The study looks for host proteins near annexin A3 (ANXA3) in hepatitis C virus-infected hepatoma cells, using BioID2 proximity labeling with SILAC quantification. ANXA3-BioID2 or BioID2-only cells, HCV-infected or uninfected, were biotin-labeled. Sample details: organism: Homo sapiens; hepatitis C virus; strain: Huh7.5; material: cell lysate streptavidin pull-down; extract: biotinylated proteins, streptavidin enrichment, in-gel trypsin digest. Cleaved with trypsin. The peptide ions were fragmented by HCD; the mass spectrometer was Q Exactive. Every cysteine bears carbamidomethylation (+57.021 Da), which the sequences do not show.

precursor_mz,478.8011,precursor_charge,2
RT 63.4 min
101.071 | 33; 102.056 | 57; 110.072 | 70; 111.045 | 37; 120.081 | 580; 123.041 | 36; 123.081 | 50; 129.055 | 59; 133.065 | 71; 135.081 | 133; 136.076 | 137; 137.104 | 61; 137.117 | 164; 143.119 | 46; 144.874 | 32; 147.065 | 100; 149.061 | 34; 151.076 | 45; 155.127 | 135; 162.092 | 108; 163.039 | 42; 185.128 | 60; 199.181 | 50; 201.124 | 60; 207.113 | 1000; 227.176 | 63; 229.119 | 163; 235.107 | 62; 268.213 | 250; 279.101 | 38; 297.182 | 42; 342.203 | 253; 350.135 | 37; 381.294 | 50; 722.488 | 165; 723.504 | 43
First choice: SFDLLILK[Label:13C(6)15N(2)] (99%)
Precursor error: +4.5 ppm | Cleavages seen: 5 of 7 | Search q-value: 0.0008 | Source protein: THO complex subunit 2 (THOC2, Q8NI27) | Location: 673-680
Fragment assignments: [(207.113, "a2"), (120.081, "F immonium"), (342.203, "internal-DLL"), (268.213, "y2"), (722.488, "y6"), (137.117, "y1-H2O"), (229.119, "internal-DL"), (155.127, "y1"), (227.176, "internal-LL"), (235.107, "b2"), (201.124, "internal-DL-CO"), (199.181, "internal-LL-CO"), (381.294, "y3"), (350.135, "b3")]